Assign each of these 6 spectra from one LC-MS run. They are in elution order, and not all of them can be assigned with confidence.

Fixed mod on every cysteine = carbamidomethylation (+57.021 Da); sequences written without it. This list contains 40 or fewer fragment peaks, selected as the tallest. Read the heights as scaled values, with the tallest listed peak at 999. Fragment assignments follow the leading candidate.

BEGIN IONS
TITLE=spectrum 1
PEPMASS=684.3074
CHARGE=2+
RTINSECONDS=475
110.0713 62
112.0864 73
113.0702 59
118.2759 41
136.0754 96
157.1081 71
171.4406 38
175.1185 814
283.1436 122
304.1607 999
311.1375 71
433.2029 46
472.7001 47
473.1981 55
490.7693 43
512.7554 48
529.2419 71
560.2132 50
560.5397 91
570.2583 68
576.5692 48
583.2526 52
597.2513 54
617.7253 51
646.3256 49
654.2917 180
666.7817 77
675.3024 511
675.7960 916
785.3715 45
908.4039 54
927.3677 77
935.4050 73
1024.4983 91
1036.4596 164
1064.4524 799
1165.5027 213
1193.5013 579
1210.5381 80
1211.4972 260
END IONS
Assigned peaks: none made
First choice: unidentified

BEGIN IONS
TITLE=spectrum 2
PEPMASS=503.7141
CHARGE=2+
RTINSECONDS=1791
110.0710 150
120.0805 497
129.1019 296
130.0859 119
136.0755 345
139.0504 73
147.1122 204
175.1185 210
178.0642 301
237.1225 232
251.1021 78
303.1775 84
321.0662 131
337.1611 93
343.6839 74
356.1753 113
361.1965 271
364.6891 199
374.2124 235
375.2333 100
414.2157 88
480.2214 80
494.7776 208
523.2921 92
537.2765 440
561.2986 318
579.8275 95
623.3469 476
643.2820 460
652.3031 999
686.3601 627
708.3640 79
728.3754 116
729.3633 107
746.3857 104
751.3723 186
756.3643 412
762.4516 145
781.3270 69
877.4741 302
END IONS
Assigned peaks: none made
First choice: unassigned

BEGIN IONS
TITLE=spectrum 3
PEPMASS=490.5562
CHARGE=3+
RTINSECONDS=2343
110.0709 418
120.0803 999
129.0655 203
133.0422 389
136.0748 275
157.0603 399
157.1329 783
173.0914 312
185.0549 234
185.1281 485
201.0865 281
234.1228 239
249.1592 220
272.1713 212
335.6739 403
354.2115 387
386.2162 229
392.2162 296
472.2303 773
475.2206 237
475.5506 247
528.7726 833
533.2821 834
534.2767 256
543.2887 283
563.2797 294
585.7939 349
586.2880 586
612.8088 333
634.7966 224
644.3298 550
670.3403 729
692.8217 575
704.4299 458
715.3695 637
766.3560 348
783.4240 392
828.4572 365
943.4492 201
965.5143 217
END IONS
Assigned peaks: 110.0709 is immonium H, 120.0803 is immonium F, 133.0422 is immonium C(cam), 185.0549 is b2-18, 272.1713 is y2, 335.6739 is y5^2+, 386.2162 is y3, 392.2162 is y6^2+, 472.2303 is y7^2+, 528.7726 is y8^2+, 533.2821 is y4, 585.7939 is y9^2+, 670.3403 is y5, 783.4240 is y6, 943.4492 is y7
First choice: DSN(-nh3)NLCLHFNPR
Reliability: more likely than not, 70%
Other contenders: DSNN(-nh3)LCLHFNPR, less likely, 5%
Too few site-determining ions to place the modification firmly.

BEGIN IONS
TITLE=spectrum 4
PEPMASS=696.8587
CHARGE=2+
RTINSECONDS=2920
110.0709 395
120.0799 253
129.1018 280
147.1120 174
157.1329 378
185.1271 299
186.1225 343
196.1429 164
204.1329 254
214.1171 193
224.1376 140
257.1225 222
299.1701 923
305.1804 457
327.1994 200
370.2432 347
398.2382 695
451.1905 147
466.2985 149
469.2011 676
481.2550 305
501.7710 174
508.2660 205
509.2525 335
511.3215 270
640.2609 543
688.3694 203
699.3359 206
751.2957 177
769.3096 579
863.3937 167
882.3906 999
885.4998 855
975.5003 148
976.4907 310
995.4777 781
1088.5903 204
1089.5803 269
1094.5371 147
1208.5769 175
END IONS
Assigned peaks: 110.0709 is immonium H, 157.1329 is a2, 185.1271 is b2, 186.1225 is int. NV-28, 214.1171 is int. NV, 257.1225 is y2, 299.1701 is b3, 327.1994 is int. INV, 370.2432 is a4, 398.2382 is b4, 451.1905 is y4-18, 469.2011 is y4, 511.3215 is b5, 640.2609 is y6, 751.2957 is y7-18, 769.3096 is y7, 882.3906 is y8, 995.4777 is y9, 1094.5371 is y10, 1208.5769 is y11
First choice: AINVLLEGNPDTH
Reliability: almost certain, 99%
Precursor mass error: -1.2 ppm | Protein: Ubiquitin-associated protein 2-like (UBAP2L, Q14157) | Order taken from the database: A1-I2, G8-N9, P10-D11, T12-H13

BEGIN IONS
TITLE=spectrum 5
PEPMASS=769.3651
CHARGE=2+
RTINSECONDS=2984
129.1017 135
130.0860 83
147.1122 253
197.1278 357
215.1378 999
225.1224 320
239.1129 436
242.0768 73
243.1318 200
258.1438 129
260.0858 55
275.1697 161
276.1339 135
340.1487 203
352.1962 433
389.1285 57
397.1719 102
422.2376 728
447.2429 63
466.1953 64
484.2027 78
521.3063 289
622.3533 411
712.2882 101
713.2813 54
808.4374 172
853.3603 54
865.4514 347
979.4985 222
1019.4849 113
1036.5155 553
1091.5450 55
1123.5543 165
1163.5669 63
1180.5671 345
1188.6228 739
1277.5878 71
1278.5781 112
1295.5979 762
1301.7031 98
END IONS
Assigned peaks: 129.1017 is y1-18, 130.0860 is y1-17, 147.1122 is y1, 215.1378 is a2, 225.1224 is b2-18, 242.0768 is int. DGS-18, 243.1318 is b2, 258.1438 is y2-17, 260.0858 is int. DGS, 275.1697 is y2, 276.1339 is int. FQ, 340.1487 is b3-18, 397.1719 is b4-18, 422.2376 is y3, 484.2027 is b5-18, 521.3063 is y4, 622.3533 is y5, 712.2882 is b8-18, 808.4374 is y6, 865.4514 is y7, 979.4985 is y8, 1019.4849 is y9-17, 1036.5155 is y9, 1123.5543 is y10, 1180.5671 is y11, 1277.5878 is y12-18, 1278.5781 is y12-17, 1295.5979 is y12
First choice: EIDGSGNGWTVFQK
Reliability: almost certain, 99%
Precursor mass error: -3.4 ppm | Protein: Fibrinogen gamma chain (FGG, P02679) | Order taken from the database: E1-I2

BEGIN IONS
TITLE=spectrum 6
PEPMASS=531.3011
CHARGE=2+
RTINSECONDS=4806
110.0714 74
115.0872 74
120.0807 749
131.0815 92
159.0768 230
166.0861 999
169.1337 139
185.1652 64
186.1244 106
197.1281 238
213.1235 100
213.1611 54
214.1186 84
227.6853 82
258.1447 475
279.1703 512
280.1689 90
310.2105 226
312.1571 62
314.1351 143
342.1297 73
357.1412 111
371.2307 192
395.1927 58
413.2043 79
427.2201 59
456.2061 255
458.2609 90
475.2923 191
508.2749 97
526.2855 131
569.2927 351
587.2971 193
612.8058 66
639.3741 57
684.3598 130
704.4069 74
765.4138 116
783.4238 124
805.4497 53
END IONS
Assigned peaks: 120.0807 is immonium F, 131.0815 is a2, 159.0768 is b2, 166.0861 is y1, 169.1337 is int. PV-28, 185.1652 is int. VL-28, 197.1281 is int. PV, 213.1611 is int. VL, 258.1447 is b3, 279.1703 is y2, 310.2105 is int. PVL, 314.1351 is int. SEP, 371.2307 is b4, 413.2043 is int. SEPV, 427.2201 is int. LSEP, 458.2609 is b5, 475.2923 is y4, 569.2927 is b6-18, 587.2971 is b6, 684.3598 is b7, 765.4138 is b8-18, 783.4238 is b8
First choice: SAVLSEPVLF
Reliability: highly likely, 90%
Precursor mass error: +6.8 ppm | Protein: Oxaloacetate tautomerase FAHD1, mitochondrial (FAHD1, Q6P587) | Order taken from the database: S1-A2

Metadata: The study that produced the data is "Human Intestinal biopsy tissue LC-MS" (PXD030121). The sample was sourced from Homo sapiens. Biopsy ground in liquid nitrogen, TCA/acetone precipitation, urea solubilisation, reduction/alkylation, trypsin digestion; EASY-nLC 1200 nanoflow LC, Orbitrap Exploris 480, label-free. Sample details: material: colon biopsy tissue; clinical group: severe ulcerative colitis; treatment: none (no infliximab history). Cleavage enzyme: trypsin. These are HCD spectra acquired on Orbitrap Exploris 480.